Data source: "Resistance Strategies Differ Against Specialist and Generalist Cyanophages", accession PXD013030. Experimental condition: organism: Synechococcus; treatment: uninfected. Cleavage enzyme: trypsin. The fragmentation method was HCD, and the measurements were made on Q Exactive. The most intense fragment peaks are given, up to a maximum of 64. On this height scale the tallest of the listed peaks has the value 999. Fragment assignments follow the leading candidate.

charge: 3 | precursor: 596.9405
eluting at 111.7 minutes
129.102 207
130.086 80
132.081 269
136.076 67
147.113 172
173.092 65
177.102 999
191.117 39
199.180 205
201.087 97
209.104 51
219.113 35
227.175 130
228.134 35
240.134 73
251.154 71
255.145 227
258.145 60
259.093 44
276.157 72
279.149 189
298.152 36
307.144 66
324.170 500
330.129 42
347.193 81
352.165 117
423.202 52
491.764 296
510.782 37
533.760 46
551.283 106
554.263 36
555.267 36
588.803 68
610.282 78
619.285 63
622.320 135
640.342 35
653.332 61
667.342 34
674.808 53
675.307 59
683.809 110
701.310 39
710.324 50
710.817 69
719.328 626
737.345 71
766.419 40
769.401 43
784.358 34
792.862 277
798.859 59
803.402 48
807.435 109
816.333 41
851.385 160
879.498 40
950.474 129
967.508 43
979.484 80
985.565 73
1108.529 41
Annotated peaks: 147.11: y1 +K; 276.16: y2 +E; 347.19: y3 +A; 551.28: y5 +GF; 622.32: y6 +A; 737.35: y7 +D; 851.39: y8 +N; 979.48: y9 +K; 1108.53: y10 +E; 619.29: y11^2 +E; 683.81: y12^2 +E; 719.33: y13^2 +A; 792.86: y14^2 +F; 352.17: b2 +[Carbamidomethyl]-FF; 423.20: b3 +A; 129.10: y1-H2O; 130.09: y1-NH3; 258.15: y2-H2O; 610.28: y11-H2O^2; 674.81: y12-H2O^2; 710.32: y13-H2O^2; 710.82: y13-NH3^2; 177.10: a1; 324.17: a2; 173.09: int. AE-CO; 191.12: int. FA-CO; 201.09: int. AE; 219.11: int. FA; 259.09: int. EE; 330.13: int. AEE; 675.31: y12-H2O^2+i
First choice: [Carbamidomethyl]-FFAEEEKNDAGFAEK (fairly high)
Explained intensity: 63%; Bond coverage: 13 of 14